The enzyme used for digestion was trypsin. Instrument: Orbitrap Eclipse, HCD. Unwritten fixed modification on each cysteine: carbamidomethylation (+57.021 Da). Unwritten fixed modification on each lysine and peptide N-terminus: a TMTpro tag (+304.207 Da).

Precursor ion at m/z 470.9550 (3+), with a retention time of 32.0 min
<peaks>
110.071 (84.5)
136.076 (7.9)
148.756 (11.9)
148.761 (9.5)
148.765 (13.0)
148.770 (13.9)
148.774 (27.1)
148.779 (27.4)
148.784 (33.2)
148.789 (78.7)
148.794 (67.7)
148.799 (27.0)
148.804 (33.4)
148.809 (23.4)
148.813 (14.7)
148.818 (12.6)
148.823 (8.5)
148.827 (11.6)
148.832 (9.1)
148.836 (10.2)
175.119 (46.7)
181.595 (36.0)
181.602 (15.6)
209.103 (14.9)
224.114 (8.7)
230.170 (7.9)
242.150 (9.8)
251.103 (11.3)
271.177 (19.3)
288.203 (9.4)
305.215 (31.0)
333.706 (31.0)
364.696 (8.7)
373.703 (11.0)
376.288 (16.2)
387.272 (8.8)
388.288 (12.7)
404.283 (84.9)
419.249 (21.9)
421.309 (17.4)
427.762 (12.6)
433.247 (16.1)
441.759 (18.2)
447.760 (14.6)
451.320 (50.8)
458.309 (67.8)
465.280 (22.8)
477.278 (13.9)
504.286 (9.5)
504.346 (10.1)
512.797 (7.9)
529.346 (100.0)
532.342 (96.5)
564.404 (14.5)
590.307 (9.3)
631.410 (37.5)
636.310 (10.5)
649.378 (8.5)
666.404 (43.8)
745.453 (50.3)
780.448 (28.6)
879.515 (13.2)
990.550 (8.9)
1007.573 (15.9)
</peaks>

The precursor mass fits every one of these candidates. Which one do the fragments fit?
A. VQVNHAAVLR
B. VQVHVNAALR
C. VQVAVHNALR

VQVNHAAVLR (A). Matched b and y fragment ions: 18 for A, 9 for B and 9 for C.

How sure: 99%
Assigned peaks: {"immonium H": 110.071, "y1": 175.119, "int HA": 209.103, "int AAV": 242.150, "y2-NH3": 271.177, "y2": 288.203, "intact tag": 305.215, "y6++": 333.706, "a1": 376.288, "y3": 387.272, "b1": 404.283, "b5-NH3++": 433.247, "b5++": 441.759, "y4": 458.309, "p-NH3+++": 465.280, "b6++": 477.278, "y9++": 504.286, "a2": 504.346, "b7++": 512.797, "y5": 529.346, "b2": 532.342, "b3": 631.410, "y6-NH3": 649.378, "y6": 666.404, "b4": 745.453, "y7": 780.448, "y8": 879.515, "y9-NH3": 990.550, "y9": 1007.573}